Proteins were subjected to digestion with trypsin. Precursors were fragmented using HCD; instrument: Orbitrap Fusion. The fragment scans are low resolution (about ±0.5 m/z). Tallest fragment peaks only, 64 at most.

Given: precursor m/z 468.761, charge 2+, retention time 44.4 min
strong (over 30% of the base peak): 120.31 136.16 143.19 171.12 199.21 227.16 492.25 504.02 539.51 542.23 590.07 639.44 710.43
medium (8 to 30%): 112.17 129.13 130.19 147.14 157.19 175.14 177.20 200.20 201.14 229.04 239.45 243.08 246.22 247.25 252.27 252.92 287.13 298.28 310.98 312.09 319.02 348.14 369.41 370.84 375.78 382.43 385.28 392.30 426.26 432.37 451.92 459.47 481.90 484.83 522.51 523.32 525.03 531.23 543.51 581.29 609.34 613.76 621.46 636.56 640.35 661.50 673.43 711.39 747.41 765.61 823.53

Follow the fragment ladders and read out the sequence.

The precursor m/z of 468.761 at charge 2+ translates to a neutral mass of 935.507 Da.

y ladder, starting at 19.018 for water plus a proton, read from the C-terminus:
y1 175.14: +156.12 = R
y(n) 492.25: +317.11 = a gap that fits M + W (order open)
y(n) 639.44: +147.19 = F
y(n) 710.43: +70.99 = A
y(n) 823.53: +113.10 = L/I
What is left from the last y ion to MH+: 112.98 = L/I

b series from the N-terminal end, starting value H+ (1.007):
b2 227.16: +226.15 = a gap that fits E + P, or L/I + L/I (order open)
b3 298.28: +71.12 = A

The steps fix LLAF[317.11 Da]R, where a mass stands for residues that they leave open. Mass does not tell L from I, so L stands for either.

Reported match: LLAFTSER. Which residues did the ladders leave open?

317.11: TSE, 317.122 by calculation
The peptide's calculated mass is 935.508 Da.

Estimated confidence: fairly confident, 95%
Peak labels:
y1 175.14
a2 199.21
b2 227.16
y2-NH3 287.13
b3 298.28
y4 492.25
y5 639.44
y5 isotope 640.35
y6 710.43
y6 isotope 711.39
y7 823.53